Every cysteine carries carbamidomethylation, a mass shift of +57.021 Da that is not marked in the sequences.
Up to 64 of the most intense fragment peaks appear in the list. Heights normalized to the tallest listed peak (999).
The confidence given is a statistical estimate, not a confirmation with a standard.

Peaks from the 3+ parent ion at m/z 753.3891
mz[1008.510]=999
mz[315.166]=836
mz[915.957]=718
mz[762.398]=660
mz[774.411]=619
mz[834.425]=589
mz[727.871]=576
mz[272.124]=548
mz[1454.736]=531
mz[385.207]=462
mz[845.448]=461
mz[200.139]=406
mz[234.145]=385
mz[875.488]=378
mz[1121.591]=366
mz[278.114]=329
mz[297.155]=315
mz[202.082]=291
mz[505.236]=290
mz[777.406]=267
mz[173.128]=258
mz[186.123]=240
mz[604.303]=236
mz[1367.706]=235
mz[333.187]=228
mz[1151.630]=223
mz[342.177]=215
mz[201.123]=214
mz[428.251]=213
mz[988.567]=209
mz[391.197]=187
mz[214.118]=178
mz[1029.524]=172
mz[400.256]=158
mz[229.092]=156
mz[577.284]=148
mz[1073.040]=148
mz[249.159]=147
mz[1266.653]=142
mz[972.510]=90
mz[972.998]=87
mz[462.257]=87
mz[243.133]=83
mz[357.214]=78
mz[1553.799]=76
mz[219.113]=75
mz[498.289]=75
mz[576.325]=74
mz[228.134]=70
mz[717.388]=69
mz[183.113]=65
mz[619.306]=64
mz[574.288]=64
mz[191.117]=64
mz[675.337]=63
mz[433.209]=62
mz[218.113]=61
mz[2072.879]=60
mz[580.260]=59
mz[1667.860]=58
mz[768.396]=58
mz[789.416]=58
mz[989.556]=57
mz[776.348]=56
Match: LSNLYNVSTDYLLGKDEVSK 99%
PTMs: none
Elemental formula: C100H160N24O35
Calculated monoisotopic mass: 2257.1478 Da
Mass error: -1.0 ppm
Protein: HTH-type transcriptional regulator ImmR (immR, P96631)
Position in protein: 50-69
Taxon: Bacillus subtilis
Neutral mass: 2257.145 Da
Identified fragments: 173.13 a2; 183.11 b2-H2O; 186.12 int(GK); 200.14 int(NL-CO); 201.12 b2; 202.08 int(SN); 214.12 int(NV); 228.13 int(NL); 234.15 y2; 278.11 int(YN); 297.16 b3-H2O; 315.17 b3; 391.20 int(NLY); 400.26 a4; 428.25 b4; 462.26 y4; 574.29 b5-NH3; 576.33 y10^2; 577.28 y5; 727.87 y13^2; 762.40 y7; 768.40 y14-H2O^2; 777.41 y14^2; 834.43 y15^2; 875.49 y8; 915.96 y16^2; 972.51 y17^2; 988.57 y9; 1029.52 y18^2; 1073.04 y19^2; 1151.63 y10; 1266.65 y11; 1367.71 y12; 1454.74 y13; 1553.80 b14; 1667.86 y15
Looks chimeric with: AAELIYAGIVGDTGR (2+), giving 272.12 b3; 333.19 y3; 385.21 b4; 498.29 b5; 505.24 y5; 604.30 y6; 717.39 y7; 774.41 y8; 789.42 b8; 845.45 y9; 1008.51 y10; 1121.59 y11

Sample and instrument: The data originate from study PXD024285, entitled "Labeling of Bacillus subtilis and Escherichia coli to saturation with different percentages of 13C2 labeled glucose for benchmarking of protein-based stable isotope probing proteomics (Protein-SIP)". Organisms in this study: Escherichia coli and Bacillus subtilis subsp. subtilis 6051-HGW. The sample: strain: ATCC 6051; material: cells; medium: Bacillus minimal medium with glucose; treatment: glucose-2-13C labeling; dose: 0% 13C2 glucose (natural abundance). Proteins were subjected to digestion with trypsin. The instrument in this experiment was Q Exactive Plus; ions were fragmented by HCD.